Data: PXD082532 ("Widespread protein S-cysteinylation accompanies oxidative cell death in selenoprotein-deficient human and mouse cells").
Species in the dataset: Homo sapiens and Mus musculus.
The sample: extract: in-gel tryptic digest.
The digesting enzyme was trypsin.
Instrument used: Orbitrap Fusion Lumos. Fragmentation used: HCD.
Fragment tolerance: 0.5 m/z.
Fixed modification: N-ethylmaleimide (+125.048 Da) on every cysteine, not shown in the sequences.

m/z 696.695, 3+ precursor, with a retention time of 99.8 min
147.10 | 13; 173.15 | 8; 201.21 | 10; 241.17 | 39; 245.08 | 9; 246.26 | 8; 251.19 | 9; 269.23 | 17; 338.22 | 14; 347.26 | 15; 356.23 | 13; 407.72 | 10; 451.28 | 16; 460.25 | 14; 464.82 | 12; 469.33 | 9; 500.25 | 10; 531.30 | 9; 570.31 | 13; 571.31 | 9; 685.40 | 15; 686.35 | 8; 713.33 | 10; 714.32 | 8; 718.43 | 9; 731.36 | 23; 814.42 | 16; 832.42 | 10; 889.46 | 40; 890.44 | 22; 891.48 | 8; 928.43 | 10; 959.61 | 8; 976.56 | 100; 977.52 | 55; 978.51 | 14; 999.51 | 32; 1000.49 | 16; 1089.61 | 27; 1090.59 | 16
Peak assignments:
  147.10 y1
  347.26 y3
  460.25 y4
  718.43 y6
  832.42 y7
  889.46 y8
  976.56 y9
  1089.61 y10
  269.23 b2
  356.23 b3
  469.33 b4
  570.31 b5
  685.40 b6
  814.42 b7
  928.43 b8
  464.82 b8 2+
  999.51 b9
  500.25 b9 2+
  251.19 b2-H2O
  338.22 b3-H2O
  451.28 b4-H2O
  241.17 a2
  686.35 b6 iso1
  890.44 y8 iso1
  977.52 y9 iso1
  1000.49 b9 iso1
  1090.59 y10 iso1
Proposed peptides:
#1 [Acetyl]-LISLTDENALSGNEELTVK, probability 85%
Formula: C89H150N22O35; Monoisotopic mass: 2087.0634 Da; Explained intensity: 81%; Backbone bonds with an ion: 15 of 18; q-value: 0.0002; Protein: Endoplasmin (HSP90B1, P14625); Location: 117-135; Protein's organism: Homo sapiens; Precursor neutral mass: 2087.063 Da; Order not fixed by the main ion series: L1-I2, T17-V18